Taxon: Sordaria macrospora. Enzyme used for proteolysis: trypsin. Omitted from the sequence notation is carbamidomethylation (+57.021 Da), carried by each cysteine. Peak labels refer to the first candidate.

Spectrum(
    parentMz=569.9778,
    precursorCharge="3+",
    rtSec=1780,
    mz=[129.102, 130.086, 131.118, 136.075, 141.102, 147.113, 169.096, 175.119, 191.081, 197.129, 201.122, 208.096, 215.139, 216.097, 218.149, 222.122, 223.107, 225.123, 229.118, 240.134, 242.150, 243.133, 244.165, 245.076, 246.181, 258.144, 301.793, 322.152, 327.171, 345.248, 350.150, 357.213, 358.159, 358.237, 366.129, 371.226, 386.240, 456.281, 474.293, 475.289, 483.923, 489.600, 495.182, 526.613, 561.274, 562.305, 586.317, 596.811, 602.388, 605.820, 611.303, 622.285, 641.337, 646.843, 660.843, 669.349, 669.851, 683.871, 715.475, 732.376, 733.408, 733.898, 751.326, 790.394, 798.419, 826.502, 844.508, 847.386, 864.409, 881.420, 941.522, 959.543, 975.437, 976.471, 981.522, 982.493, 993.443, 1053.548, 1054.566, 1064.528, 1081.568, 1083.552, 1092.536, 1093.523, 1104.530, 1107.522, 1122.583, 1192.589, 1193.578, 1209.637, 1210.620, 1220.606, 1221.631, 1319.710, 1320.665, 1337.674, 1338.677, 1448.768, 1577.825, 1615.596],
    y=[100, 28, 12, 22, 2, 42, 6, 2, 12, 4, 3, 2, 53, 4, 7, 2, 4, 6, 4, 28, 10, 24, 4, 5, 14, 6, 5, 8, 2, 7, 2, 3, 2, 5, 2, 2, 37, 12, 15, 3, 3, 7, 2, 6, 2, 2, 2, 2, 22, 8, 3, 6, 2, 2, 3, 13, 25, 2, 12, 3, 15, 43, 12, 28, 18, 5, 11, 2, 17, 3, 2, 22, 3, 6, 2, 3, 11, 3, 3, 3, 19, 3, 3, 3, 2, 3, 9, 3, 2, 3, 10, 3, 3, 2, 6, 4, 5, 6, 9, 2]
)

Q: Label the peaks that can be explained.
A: {"147.113": "y1 +K", "246.181": "y2 +V", "345.248": "y3 +V", "474.293": "y4 +E", "602.388": "y5 +K", "715.475": "y6 +I", "358.237": "y6²⁺", "844.508": "y7 +E", "959.543": "y8 +D", "1122.583": "y9 +Y", "1209.637": "y10 +S", "1337.674": "y12 +GA", "669.349": "y12²⁺", "733.408": "y13²⁺ +K", "243.133": "b2 +IE", "371.226": "b3 +K", "586.317": "b6 +GAS", "864.409": "b8 +YD", "993.443": "b9 +E", "129.102": "y1-H2O", "130.086": "y1-NH3", "456.281": "y4-H2O", "826.502": "y7-H2O", "941.522": "y8-H2O", "1192.589": "y10-NH3", "596.811": "y10-NH3²⁺", "1320.665": "y12-NH3", "660.843": "y12-NH3²⁺", "1448.768": "y13-NH3", "1577.825": "y14-NH3", "225.123": "b2-H2O", "847.386": "b8-NH3", "975.437": "b9-H2O", "215.139": "a2", "201.122": "internal EV-CO", "216.097": "internal GAS", "229.118": "internal EV", "240.134": "internal EK-H2O", "245.076": "internal DE", "258.144": "internal EK", "357.213": "internal KEV", "358.159": "internal DEI", "366.129": "internal SYD", "136.075": "immonium Y", "1338.677": "y12+i"}

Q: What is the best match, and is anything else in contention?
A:
#1 IEKGASYDEIKEVVK (99%)

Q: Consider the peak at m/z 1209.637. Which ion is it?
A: Ion: y10. m/z: 1209.637. Corresponds to the last 10 residues (SYDEIKEVVK), charge 1+.

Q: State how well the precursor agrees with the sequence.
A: The error is +1.5 ppm, given a calculated m/z of 569.9770.